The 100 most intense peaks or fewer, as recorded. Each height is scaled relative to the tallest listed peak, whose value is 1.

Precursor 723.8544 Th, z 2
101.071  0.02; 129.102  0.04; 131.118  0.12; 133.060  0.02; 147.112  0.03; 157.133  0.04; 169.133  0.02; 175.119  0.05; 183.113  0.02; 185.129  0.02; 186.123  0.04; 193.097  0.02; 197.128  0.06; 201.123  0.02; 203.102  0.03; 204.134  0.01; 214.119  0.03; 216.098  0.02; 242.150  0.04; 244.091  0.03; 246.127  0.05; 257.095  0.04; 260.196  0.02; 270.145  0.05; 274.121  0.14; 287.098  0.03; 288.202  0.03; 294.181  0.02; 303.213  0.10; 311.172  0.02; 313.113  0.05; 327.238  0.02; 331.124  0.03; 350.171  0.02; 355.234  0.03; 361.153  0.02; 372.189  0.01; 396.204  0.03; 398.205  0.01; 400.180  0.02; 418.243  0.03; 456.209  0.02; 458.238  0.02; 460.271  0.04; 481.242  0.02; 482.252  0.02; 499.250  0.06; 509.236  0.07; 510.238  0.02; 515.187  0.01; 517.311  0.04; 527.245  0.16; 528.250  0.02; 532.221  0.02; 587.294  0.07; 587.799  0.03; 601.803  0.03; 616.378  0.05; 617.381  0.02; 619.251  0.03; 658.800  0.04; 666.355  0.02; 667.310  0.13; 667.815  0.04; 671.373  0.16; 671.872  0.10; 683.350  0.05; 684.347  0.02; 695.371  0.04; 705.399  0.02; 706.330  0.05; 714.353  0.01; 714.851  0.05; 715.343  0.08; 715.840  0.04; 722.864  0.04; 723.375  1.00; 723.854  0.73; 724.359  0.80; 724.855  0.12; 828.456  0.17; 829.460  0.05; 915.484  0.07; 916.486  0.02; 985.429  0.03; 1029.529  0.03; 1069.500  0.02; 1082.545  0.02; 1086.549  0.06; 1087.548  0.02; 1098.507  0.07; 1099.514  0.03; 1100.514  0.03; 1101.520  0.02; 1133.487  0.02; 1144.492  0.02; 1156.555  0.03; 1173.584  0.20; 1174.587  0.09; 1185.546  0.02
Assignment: LC[Carbamidomethyl]SGNSPDVVDRK, probability 0.99
Modifications: carbamidomethylation on C2
Calculated mass: 1445.6933 Da
Matched intensity: 51%
Observed mass: 1445.694 Da
Specificity: one end was not made by the enzyme
Order not fixed by the main ion series: P7-D8
What each peak is: 129.102 is y1-H2O; 147.112 is y1; 246.127 is a2; 274.121 is b2; 303.213 is y2; 361.153 is b3; 418.243 is y3; 515.187 is b5-NH3; 517.311 is y4; 532.221 is b5; 587.294 is y11(2+); 587.799 is y11(2+)+i; 616.378 is y5; 617.381 is y5+i; 619.251 is b6; 658.800 is y12-NH3(2+); 667.310 is y12(2+); 667.815 is y12(2+)+i; 714.851 is p-H2O(2+); 715.343 is p-NH3(2+); 715.840 is p-NH3(2+)+i; 723.854 is p(2+); 724.359 is p(2+)+i; 724.855 is p(2+)+2i; 828.456 is y7; 829.460 is y7+i; 915.484 is y8; 916.486 is y8+i; 1029.529 is y9; 1086.549 is y10; 1087.548 is y10+i; 1144.492 is b11; 1156.555 is y11-NH3; 1173.584 is y11; 1174.587 is y11+i

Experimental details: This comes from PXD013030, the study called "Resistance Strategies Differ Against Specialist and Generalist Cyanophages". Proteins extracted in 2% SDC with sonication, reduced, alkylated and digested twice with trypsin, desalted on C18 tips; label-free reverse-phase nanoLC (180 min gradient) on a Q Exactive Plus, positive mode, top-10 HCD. Sample details: organism: Synechococcus; treatment: cyanophage infection. The enzyme used for digestion was trypsin. For these spectra the fragmentation method was HCD.